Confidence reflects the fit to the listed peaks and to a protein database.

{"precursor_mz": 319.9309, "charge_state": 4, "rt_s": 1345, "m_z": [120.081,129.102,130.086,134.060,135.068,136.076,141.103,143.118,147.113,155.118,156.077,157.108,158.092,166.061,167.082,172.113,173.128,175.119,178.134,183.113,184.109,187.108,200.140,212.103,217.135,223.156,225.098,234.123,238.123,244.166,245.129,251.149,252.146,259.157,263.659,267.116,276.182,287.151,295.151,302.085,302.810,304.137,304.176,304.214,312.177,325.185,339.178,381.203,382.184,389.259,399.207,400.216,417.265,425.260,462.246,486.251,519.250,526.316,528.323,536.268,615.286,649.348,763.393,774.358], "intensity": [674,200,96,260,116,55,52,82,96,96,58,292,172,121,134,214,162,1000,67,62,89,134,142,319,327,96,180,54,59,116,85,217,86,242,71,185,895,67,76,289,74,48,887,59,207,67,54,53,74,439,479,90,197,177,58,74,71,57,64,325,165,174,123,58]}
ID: RFLPNLHSHR - 0.99
Calculated monoisotopic mass: 1275.6949 Da
Precursor mass error: -0.3 ppm
Explained intensity: 57%
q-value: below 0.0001
Precursor neutral mass: 1275.694 Da
Assigned peaks: y1 175.119, a2 276.182, b2 304.176, imm F 120.081, y3 399.207, y4 536.268, int(PN) 212.103, y1-H2O 157.108, int(LH) 251.149, y2 312.177, b3 417.265, int(HS) 225.098, y5 649.348, y1-NH3 158.092, y6 763.393, int(LH-CO) 223.156, int(PN-CO) 184.109, y2-NH3 295.151, y3-NH3 382.184, b2-NH3 287.151, int(LPN) 325.185, int(PNLH) 462.246, y3-H2O 381.203

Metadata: Organisms in this study: Candida albicans and Proteus mirabilis HI4320. Sample conditions: strain: HI4320; medium: KBM cell culture medium; treatment: none (unconditioned medium); time: 5 h. Proteins were subjected to digestion with trypsin. Tandem mass spectra were obtained on Q Exactive HF.